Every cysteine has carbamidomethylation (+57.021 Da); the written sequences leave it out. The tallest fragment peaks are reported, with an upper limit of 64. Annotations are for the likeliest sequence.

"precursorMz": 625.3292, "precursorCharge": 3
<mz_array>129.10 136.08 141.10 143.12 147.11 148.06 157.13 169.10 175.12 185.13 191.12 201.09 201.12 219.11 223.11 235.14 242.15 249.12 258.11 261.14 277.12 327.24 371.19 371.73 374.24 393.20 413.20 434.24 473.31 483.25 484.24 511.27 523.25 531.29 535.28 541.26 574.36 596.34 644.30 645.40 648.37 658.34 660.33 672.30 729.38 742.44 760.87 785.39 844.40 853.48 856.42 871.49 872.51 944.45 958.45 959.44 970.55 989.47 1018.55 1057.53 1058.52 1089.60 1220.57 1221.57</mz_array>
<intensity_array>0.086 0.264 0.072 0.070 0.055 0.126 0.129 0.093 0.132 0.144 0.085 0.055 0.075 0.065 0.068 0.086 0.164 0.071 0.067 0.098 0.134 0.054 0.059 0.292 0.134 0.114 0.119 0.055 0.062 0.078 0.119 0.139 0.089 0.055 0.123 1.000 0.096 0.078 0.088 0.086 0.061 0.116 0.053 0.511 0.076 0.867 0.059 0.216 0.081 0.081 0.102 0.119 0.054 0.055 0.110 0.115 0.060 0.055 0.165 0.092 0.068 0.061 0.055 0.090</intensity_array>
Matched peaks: 129.10 = y1-H2O, 141.10 = int. PA-CO, 147.11 = y1, 157.13 = int. LA-CO, 169.10 = int. PA, 185.13 = int. LA, 191.12 = int. AF-CO, 201.12 = int. TV, 219.11 = int. AF, 249.12 = int. FE-CO, 277.12 = int. FE, 371.73 = y7²⁺, 374.24 = y3, 413.20 = b4, 473.31 = y4, 483.25 = int. PATVN, 484.24 = b5, 523.25 = b6-H2O, 541.26 = b6, 574.36 = y5, 596.34 = int. PATVNI, 644.30 = a7, 672.30 = b7, 742.44 = y7, 785.39 = b8, 853.48 = y8-H2O, 856.42 = b9, 871.49 = y8, 1018.55 = y9, 1089.60 = y10
Candidates, best first:
  (+26)-LGTDAGMLAFEPATVNIK, good, 85%
Calculated monoisotopic mass: 1872.9655 Da | Observed mass: 1872.966 Da

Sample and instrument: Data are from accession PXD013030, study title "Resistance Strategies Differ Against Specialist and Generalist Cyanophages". Sample details: organism: Synechococcus; treatment: cyanophage infection. Enzymatic digestion was performed using trypsin. Run on Q Exactive, fragmented with HCD.